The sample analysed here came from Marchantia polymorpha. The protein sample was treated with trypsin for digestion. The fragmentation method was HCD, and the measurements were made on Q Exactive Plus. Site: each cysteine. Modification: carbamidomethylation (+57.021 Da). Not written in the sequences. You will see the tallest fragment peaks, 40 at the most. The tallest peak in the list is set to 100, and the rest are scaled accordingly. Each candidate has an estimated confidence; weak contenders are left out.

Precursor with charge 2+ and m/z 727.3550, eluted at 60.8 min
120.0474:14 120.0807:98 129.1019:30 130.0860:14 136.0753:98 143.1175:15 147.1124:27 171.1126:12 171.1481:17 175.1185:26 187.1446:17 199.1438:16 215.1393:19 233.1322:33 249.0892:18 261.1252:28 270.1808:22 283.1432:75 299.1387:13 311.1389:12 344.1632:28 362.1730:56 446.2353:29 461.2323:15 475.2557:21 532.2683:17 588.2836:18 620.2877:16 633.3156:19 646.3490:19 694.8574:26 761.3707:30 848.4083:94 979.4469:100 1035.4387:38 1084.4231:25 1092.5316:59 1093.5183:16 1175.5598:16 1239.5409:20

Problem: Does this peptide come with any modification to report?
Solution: Yes, oxidation on M3.

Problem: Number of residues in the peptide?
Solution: It has 14 residues.

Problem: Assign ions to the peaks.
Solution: {"147.1124": "y1 +K", "446.2353": "y5", "646.3490": "y7 +SL", "761.3707": "y8 +D", "848.4083": "y9 +S", "979.4469": "y10 +M", "1092.5316": "y11 +L", "620.2877": "y12(2+) +M[+15.9949]", "215.1393": "b2 +LT", "362.1730": "b3 +M[+15.9949]", "475.2557": "b4 +L", "129.1019": "y1-H2O", "130.0860": "y1-NH3", "344.1632": "b3-H2O", "588.2836": "b5-H2O", "187.1446": "a2", "143.1175": "int(LG-CO)", "171.1126": "int(LG)", "233.1322": "int(M[+15.9949]L-CO)", "249.0892": "int(TM[+15.9949])", "261.1252": "int(M[+15.9949]L)"}

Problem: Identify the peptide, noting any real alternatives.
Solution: LTM[+15.9949]LMSDSLGGNAK
Probability: 0.99
Also possible: none in contention

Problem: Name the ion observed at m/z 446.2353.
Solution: The ion y5 gives the peak at m/z 446.2353; it corresponds to the last 5 residues (GGNAK), charge 1+.

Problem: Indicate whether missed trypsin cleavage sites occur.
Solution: None were missed.

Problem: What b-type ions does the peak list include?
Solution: b2, b3 and b4.

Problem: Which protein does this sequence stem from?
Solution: Kinesin-like calmodulin-binding protein (AXG93_4225s1170, A0A176WSK4), residues 1355 to 1368.